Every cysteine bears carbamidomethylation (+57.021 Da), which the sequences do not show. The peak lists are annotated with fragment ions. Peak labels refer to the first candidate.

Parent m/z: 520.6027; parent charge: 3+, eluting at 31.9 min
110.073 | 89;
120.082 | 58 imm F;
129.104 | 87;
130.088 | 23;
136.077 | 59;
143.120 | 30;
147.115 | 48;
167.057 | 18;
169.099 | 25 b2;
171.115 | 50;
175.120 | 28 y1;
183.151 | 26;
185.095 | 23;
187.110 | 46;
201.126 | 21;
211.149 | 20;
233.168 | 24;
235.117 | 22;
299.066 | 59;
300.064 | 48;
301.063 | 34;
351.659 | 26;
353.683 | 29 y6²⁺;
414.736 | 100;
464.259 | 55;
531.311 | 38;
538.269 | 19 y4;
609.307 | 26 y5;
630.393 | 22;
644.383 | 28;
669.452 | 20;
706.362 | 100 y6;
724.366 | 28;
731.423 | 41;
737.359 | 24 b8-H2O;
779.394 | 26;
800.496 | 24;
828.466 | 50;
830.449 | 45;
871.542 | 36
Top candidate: PASPATETVPAFSER, highly likely, 90%
Precursor error: +15.1 ppm; Matched intensity: 20%; Source protein: Staphylococcal nuclease domain-containing protein 1 (SND1, Q7KZF4); Residues: 424-438; Taxon: Homo sapiens

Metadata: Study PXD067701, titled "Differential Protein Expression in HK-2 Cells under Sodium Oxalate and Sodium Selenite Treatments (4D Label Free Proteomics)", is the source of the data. Sampled organism(s): Homo sapiens. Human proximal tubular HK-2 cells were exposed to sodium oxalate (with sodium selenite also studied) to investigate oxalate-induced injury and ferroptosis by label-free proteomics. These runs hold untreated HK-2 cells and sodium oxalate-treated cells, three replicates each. Digest: trypsin. Fragmentation was carried out by HCD, with Q Exactive as the instrument.